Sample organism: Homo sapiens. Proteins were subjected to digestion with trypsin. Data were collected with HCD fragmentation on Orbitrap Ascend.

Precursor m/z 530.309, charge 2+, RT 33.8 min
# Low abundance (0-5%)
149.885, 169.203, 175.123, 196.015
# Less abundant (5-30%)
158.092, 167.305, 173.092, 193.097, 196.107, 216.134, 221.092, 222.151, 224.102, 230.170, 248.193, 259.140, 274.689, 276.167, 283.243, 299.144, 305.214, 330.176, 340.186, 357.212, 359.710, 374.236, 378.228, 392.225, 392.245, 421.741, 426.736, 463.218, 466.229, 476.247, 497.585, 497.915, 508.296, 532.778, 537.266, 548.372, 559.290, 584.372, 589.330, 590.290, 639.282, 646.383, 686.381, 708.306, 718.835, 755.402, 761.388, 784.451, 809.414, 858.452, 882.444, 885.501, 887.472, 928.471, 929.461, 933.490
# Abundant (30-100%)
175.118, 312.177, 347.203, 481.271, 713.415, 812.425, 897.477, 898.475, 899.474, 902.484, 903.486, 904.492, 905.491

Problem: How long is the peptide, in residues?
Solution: The peptide is 7 residues long.

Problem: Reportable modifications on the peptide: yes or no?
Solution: Yes, it carries a TMTpro tag on the N-terminus and dehydration on S1.

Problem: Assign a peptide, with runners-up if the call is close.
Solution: [TMTpro]-S[Dehydrated]PLEATR
P(correct): 90%
Other contenders: nothing close

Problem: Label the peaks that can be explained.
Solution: y1 = 175.118 | y3 = 347.203 | b4 = 713.415 | b5 = 784.451 | b3 = 584.372 | y1-NH3 = 158.092 | b1 = 374.236 | y6 = 686.381 | y2-NH3 = 259.140 | b6 = 885.501 | tag ion = 305.214 | y2 = 276.167 | y3-NH3 = 330.176 | y4 = 476.247 | y5 = 589.330 | int PLE = 340.186

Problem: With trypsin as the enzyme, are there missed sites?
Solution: It has none.

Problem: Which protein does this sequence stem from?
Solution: Zinc finger protein 592 (ZNF592, Q92610), residues 334 to 340.

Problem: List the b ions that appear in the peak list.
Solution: b1, b3, b4, b5 and b6.